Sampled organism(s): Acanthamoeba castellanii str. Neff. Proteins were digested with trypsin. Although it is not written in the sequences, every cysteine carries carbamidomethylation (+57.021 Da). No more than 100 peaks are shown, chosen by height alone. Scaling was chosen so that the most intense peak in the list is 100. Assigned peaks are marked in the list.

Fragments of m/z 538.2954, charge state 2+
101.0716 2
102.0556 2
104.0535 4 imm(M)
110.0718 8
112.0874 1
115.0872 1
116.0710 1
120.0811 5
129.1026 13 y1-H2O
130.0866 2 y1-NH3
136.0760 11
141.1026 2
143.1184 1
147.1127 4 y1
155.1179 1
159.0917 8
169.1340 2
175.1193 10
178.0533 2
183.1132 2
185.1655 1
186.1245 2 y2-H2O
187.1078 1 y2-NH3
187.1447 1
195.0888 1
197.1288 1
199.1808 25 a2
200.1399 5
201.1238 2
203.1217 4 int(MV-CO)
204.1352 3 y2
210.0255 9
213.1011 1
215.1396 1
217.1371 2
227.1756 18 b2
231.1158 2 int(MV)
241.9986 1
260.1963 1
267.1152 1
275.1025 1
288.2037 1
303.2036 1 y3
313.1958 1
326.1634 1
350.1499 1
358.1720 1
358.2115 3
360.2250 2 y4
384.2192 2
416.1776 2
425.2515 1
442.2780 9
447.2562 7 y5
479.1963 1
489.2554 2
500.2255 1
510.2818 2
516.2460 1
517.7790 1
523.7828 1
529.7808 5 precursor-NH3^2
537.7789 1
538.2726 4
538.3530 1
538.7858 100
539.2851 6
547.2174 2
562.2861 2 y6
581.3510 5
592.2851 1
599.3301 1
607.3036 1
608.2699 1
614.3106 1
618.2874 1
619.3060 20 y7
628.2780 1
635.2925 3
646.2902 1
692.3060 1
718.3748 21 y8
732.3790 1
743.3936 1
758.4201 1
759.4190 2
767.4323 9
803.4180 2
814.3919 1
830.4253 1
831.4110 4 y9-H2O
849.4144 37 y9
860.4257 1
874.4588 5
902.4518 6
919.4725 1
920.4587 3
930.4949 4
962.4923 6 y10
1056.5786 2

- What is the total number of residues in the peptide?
  Peptide length = 11 residues.

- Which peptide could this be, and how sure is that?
  ILMVGDSGVGK
P(correct): 0.99

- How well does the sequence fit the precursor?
  Referenced to the computed m/z of 538.2944, the error is +1.8 ppm.

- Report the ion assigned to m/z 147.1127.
  m/z 147.1127 corresponds to y1, i.e. the last residue (K), charge 1+.

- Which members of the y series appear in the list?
  y1, y2, y3, y4, y5, y6, y7, y8, y9 and y10.